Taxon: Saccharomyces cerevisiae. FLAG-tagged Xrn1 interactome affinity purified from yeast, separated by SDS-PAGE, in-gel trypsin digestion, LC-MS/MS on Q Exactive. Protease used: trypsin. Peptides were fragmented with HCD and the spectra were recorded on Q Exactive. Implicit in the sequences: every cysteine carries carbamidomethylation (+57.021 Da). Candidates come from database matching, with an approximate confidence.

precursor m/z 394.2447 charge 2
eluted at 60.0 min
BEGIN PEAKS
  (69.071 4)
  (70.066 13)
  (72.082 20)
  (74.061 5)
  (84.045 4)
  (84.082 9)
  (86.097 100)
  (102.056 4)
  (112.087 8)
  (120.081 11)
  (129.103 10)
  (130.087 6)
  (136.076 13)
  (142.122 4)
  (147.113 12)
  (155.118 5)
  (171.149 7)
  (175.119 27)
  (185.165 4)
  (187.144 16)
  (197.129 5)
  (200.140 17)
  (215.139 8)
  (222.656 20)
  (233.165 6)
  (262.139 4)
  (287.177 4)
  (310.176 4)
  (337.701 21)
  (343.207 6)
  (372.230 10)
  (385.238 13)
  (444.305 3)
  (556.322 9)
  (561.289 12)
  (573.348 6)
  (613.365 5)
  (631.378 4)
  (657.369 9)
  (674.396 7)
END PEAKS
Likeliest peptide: KASVQVR
Est. probability: 50%
Close rivals: something unlisted 50%
Annotation:
- y_1, 175.119
- b_2, 200.140
- b_3, 287.177
- b_6, 613.365
- parent-H2O²⁺, 385.238
- immonium V, 72.082
- immonium Q-NH3, 84.045
- immonium K-NH3, 84.082
- immonium R-NH3, 112.087